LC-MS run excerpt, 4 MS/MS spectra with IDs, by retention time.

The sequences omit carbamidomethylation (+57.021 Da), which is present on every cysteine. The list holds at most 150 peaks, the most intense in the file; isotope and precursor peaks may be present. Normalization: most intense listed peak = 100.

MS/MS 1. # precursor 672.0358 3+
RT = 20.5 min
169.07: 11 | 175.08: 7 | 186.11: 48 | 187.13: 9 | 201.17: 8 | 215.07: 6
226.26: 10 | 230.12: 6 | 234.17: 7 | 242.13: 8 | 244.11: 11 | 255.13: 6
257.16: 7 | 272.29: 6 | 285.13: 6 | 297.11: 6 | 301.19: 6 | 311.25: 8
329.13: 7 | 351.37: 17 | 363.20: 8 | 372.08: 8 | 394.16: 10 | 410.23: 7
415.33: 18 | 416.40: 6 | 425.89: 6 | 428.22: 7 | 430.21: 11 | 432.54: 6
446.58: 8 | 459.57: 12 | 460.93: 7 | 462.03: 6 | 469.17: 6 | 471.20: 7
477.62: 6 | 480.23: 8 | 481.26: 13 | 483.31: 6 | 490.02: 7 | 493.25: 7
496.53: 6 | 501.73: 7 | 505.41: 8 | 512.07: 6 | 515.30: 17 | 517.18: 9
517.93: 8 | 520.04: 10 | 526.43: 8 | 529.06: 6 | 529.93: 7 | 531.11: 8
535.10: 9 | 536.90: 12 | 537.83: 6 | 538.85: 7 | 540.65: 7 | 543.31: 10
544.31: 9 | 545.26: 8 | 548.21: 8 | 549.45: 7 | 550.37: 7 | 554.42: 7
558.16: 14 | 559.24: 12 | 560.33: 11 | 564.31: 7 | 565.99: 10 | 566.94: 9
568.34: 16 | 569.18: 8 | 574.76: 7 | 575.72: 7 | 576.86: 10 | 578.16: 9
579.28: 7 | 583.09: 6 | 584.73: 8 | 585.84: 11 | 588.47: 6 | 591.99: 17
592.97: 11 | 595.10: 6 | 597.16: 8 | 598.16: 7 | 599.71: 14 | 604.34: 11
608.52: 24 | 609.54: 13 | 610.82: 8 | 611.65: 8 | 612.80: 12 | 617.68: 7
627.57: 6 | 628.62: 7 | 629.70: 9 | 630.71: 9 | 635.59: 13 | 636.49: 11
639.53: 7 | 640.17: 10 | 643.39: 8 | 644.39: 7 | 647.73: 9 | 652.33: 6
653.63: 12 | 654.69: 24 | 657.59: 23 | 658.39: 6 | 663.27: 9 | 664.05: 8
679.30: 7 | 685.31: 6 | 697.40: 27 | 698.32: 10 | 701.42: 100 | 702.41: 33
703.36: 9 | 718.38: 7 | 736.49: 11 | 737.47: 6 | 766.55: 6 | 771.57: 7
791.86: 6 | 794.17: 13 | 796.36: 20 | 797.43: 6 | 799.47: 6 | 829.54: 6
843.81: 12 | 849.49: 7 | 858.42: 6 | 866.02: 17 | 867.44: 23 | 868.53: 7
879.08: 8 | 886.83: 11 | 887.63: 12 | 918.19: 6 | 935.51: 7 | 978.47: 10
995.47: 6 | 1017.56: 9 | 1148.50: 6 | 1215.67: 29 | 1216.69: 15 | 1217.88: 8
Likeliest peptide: GALSVDKKPTSTKPSSSAPR
Confidence: 0.99
Elemental formula: C85H148N26O30
Bonds covered: 12 of 19
Observed mass: 2013.086 Da
Order not shown by the fragments: G1-L3, P9-T10, S11-T12, S17-P19
Fragment assignments: y1 175.08, b3 242.13, b4 329.13, y7^2 351.37, b5 428.22, y4 430.21, y5 517.18, b6 543.31, y6 604.34, y12^2 608.52, b13^2 657.59, y7 701.42, y7 M+1 702.41, y14^2 736.49, y15^2 794.17, b8 799.47, y8 829.54, y16^2 843.81, y10 1017.56, y12 1215.67, y12 M+1 1216.69

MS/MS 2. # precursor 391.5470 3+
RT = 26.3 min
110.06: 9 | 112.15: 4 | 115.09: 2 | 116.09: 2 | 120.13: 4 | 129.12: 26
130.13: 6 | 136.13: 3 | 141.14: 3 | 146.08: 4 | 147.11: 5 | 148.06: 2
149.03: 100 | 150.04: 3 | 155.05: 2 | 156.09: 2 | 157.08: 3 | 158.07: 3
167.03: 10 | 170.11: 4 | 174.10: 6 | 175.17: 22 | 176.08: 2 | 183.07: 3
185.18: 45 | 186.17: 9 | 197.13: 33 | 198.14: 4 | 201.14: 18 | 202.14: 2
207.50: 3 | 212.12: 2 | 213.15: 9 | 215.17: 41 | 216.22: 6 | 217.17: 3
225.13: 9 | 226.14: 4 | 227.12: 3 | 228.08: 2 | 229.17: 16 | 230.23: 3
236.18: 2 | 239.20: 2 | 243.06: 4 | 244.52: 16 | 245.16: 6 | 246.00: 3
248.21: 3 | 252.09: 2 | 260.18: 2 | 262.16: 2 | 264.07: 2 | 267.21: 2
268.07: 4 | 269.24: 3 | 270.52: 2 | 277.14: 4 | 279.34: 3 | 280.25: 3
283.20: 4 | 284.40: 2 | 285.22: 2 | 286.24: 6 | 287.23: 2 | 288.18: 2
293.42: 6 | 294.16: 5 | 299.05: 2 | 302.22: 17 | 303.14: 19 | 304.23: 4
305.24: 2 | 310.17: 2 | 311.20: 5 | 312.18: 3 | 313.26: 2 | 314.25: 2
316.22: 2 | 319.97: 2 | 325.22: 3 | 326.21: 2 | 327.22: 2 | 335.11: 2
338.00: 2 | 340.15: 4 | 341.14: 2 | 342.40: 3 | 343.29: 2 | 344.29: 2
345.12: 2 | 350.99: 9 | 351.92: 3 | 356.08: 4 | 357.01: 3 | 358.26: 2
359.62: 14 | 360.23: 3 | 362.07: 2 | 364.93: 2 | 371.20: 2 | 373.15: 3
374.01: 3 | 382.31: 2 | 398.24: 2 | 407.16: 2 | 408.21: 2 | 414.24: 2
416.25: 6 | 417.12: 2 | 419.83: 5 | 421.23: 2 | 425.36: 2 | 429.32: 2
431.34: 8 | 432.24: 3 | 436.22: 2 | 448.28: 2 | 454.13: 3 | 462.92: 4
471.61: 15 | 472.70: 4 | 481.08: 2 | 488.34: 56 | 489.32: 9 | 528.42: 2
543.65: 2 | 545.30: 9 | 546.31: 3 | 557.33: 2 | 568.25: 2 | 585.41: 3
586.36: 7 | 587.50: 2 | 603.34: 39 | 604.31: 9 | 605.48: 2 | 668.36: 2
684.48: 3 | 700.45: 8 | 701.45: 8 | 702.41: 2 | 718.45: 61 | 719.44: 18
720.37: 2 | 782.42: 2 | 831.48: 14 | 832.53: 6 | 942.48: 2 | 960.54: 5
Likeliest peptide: LVEIDN[Deamidated]GKQR
Confidence: 0.95
Elemental formula: C49H85N15O18
Bonds covered: 8 of 9
Observed mass: 1171.619 Da
Order not shown by the fragments: L1-V2
Fragment assignments: y1 175.17, a2 185.18, b2 213.15, y5^2 302.22, y2 303.14, y6^2 359.62, y3 431.34, y3 M+1 432.24, y4 488.34, y4 M+1 489.32, y5 603.34, y5 M+1 604.31, y6 718.45, y6 M+1 719.44, y7 831.48, y7 M+1 832.53, y8 960.54

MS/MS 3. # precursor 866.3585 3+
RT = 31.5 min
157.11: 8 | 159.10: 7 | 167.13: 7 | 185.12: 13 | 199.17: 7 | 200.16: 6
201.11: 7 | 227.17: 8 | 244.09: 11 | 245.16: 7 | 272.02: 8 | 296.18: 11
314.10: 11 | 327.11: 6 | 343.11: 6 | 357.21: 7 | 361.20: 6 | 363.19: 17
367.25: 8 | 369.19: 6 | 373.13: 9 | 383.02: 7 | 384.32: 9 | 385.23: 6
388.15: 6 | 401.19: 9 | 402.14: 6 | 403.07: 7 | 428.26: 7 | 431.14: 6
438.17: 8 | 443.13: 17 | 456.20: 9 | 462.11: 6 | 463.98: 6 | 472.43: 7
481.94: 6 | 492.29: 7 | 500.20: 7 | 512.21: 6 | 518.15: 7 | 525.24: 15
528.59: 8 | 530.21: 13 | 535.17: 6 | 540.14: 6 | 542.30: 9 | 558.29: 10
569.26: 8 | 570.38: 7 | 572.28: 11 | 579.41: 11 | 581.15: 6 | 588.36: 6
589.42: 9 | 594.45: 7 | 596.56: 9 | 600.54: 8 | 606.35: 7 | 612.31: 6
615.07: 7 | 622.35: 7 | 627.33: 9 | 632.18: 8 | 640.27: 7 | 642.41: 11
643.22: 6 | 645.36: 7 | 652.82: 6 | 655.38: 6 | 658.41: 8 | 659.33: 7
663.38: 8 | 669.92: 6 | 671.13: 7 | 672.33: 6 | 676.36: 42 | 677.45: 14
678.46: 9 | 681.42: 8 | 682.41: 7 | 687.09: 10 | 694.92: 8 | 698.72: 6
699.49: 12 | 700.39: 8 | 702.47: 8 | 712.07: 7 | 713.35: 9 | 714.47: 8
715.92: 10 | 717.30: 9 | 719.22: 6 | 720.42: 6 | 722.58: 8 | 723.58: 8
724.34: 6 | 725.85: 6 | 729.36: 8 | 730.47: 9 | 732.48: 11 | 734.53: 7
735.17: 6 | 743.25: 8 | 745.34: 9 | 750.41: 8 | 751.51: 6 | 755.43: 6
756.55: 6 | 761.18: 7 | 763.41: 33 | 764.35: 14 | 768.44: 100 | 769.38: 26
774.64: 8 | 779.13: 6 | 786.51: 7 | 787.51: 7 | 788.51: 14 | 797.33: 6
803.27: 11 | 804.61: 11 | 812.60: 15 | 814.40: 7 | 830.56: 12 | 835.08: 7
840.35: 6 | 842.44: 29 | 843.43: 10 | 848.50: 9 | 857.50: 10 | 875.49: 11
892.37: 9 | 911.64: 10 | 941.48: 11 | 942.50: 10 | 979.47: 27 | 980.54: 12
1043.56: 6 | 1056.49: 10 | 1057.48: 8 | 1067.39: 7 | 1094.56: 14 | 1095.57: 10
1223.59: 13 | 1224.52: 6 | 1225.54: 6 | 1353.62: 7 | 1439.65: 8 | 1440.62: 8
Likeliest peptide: ASSDLDQASVSPSEEDSESPSESEK
Confidence: 0.90
Elemental formula: C102H161N27O52
Bonds covered: 18 of 24
Observed mass: 2596.054 Da
Order not shown by the fragments: A1-S2, S3-D4, L5-D6, S13-E14, S23-K25
Fragment assignments: b2 159.10, b4 361.20, y3 363.19, b5-H2O 456.20, y4 492.29, y5 579.41, b6 589.42, y6 676.36, y6 M+1 677.45, b7 717.30, y13^2 720.42, y7 763.41, y7 M+1 764.35, y14^2 768.44, b8 788.51, y15^2 812.60, b9-H2O 857.50, b9 875.49, y8 892.37, y9 979.47, y9 M+1 980.54, b11-H2O 1043.56, y10 1094.56, y10 M+1 1095.57, y11 1223.59, y11 M+1 1224.52, y13 1439.65, y13 M+1 1440.62

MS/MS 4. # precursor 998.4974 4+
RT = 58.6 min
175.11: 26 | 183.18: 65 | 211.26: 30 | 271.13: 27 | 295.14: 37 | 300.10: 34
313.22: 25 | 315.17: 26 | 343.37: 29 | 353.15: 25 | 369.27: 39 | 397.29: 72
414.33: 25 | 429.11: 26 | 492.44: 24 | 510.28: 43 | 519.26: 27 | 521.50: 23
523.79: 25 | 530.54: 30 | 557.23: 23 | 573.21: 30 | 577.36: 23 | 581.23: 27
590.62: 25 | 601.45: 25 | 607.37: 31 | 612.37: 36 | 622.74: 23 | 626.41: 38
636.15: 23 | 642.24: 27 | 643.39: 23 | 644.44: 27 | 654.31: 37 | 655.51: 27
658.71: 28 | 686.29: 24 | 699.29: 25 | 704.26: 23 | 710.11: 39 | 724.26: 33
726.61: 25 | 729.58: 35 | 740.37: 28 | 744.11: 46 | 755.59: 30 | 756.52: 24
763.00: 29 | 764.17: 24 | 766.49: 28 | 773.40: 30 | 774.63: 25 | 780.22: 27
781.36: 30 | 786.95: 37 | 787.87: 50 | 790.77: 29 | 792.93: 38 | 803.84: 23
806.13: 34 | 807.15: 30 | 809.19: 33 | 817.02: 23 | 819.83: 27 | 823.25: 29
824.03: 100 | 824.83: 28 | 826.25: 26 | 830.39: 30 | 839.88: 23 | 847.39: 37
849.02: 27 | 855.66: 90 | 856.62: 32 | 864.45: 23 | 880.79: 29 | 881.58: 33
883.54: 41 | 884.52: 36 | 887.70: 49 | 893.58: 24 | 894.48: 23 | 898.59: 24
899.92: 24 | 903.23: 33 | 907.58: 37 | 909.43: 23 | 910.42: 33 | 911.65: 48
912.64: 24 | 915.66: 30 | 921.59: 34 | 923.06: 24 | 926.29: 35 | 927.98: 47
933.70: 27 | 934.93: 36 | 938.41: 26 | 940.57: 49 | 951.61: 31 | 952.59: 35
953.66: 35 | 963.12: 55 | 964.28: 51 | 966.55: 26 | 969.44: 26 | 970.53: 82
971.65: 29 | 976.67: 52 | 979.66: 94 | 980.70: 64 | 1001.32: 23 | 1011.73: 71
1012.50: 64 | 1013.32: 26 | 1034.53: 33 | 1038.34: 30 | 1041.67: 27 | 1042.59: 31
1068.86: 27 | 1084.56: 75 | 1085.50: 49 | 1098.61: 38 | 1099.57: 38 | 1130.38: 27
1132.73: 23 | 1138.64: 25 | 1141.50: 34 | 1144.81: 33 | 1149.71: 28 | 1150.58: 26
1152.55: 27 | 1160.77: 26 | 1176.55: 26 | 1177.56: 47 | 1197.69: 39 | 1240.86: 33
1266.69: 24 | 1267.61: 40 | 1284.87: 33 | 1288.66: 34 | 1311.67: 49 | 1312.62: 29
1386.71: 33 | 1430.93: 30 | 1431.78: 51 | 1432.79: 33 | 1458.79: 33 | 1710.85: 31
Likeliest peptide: VSRTPITQGTGVNFPIGEIPSQPYYHDM[Oxidation]NSGVNLQR selected as M+2
Confidence: 0.98
Elemental formula: C174H270N50O56S
Bonds covered: 19 of 35
Observed mass: 3989.960 Da (M+2 peak)
Order not shown by the fragments: V1-R3, T4-P5, T7-Q8, P15-G17, I19-H26, G31-V32, N33-Q35
Fragment assignments: y1 175.11, b5^2 271.13, a3 or y5^2 315.17, b3 343.37, b10^2 521.50, y4 530.54, b6 654.31, y6 686.29, b7 or y19^3 755.59, y7 773.40, b8 883.54, y8 887.70, y23^3 893.58, b18^2 927.98, b9 940.57, y9 1034.53, b10 1041.67, b11 1098.61, y19^2 1132.73, y10 1149.71, y10 M+1 1150.58, b12 1197.69, b13 1311.67, b13 M+1 1312.62, b14 1458.79

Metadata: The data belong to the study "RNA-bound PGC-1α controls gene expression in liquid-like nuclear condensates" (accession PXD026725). Species sampled: Mus musculus. enzyme=trypsin. Fragment m/z values are accurate only to about 0.5.